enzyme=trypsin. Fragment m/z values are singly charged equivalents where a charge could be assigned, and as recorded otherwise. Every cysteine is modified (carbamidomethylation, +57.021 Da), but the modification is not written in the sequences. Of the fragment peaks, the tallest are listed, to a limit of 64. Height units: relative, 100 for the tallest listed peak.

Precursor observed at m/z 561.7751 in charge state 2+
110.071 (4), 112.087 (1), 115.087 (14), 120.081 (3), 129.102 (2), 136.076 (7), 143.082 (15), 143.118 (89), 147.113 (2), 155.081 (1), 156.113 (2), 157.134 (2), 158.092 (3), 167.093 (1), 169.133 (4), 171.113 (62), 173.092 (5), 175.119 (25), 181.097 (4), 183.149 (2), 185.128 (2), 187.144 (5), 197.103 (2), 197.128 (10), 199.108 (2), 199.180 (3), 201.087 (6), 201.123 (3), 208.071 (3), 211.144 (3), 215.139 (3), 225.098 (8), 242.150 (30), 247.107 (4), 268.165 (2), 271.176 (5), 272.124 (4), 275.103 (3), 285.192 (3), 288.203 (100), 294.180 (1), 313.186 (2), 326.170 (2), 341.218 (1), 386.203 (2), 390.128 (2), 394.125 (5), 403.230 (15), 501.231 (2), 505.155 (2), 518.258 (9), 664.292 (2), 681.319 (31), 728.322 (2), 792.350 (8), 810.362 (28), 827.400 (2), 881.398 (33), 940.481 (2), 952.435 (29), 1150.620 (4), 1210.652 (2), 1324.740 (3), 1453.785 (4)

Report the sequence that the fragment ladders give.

The precursor at m/z 561.7751, charge 2+, has a neutral mass of 1121.536 Da.

y-ion ladder, read starting at the C-terminus, from H2O plus a proton (19.018):
y1 175.119: +156.101 = R
y2 288.203: +113.084 = L/I
y3 403.230: +115.027 = D
y4 518.258: +115.028 = D
y5 681.319: +163.061 = Y
y6 810.362: +129.043 = E
y7 881.398: +71.036 = A
y8 952.435: +71.037 = A
Last y ion to whole peptide (MH+): 170.11 = a gap consistent with A + V, or G + L/I

We read the b series from the N-terminus, starting from a proton (1.007):
b2 171.113: +170.106 = a gap consistent with A + V, or G + L/I
b3 242.150: +71.037 = A
b4 313.186: +71.036 = A

Reading, N- to C-terminus: {170.106}AAEYDDLR (unresolved stretches are given as masses). Read L as L or I.

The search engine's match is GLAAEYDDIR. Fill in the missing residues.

GL weighs 170.106, for the gap of 170.106.
The peptide's calculated mass is 1121.535 Da.

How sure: 0.99
Peak identities:
112.087  immonium R-NH3
115.087  int(AA-CO)
136.076  immonium Y
143.082  int(AA)
143.118  a2+
157.134  int(LA-CO)
158.092  y1-NH3+
171.113  b2+
173.092  int(AE-CO)
175.119  y1+
185.128  int(LA)
201.087  int(AE)
242.150  b3+
271.176  y2-NH3+
272.124  int(AAE)
285.192  a4+
288.203  y2+
313.186  b4+
386.203  y3-NH3+
394.125  int(YDD)
403.230  y3+
501.231  y4-NH3+
518.258  y4+
664.292  y5-NH3+
681.319  y5+
792.350  y6-H2O+
810.362  y6+
881.398  y7+
952.435  y8+